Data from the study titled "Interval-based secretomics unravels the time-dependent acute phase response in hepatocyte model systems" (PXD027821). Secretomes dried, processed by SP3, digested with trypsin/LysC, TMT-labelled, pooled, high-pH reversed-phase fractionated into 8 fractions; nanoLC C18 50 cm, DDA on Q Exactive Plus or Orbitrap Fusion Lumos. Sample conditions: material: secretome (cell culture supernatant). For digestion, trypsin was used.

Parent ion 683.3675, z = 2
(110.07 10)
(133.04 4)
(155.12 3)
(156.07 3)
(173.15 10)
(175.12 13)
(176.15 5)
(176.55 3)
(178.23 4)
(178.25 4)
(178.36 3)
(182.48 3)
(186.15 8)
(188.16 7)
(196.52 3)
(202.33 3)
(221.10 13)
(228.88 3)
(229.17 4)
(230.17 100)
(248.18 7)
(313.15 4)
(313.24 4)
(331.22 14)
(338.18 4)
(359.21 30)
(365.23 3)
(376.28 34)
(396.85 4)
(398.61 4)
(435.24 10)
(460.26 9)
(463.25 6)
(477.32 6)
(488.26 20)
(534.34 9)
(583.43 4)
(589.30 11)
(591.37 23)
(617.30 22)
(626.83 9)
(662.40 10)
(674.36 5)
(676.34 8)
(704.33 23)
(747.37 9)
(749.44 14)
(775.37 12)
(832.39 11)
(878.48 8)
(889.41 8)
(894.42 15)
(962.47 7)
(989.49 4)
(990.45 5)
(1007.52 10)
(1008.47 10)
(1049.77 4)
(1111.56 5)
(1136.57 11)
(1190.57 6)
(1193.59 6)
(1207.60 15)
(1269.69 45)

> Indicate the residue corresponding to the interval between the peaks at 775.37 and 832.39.
They sit 57.02 apart, and that matches glycine (G) (residue mass 57.02).

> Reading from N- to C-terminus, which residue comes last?
Lysine, symbol K.

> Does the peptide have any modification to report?
Yes, it has a TMT 6/10/11-plex tag on the N-terminus and a TMT 6/10/11-plex tag on K9.

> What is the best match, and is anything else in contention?
#1 (+229.16)-EEESAGGTK(+229.16) 0.99

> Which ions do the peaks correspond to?
y1 = 376.28 | y2 = 477.32 | y3 = 534.34 | y4 = 591.37 | y5 = 662.40 | y6 = 749.44 | y7 = 878.48 | y8 = 1007.52 | b1 = 359.21 | b2 = 488.26 | b3 = 617.30 | b4 = 704.33 | b5 = 775.37 | b6 = 832.39 | b7 = 889.41 | b8 = 990.45 | a1 = 331.22 | a2 = 460.26 | a3 = 589.30 | a4 = 676.34 | a5 = 747.37 | a8 = 962.47 | precursor-H2O^2 = 674.36 | tag ion = 230.17

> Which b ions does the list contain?
b1, b2, b3, b4, b5, b6, b7 and b8.

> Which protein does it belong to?
NEDD8-conjugating enzyme Ubc12 (UBE2M, P61081), residues 13 to 21.

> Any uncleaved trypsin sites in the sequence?
Missed cleavages: none.

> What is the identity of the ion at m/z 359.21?
Assignment for m/z 359.21: b1, i.e. the first residue (E), charge 1+.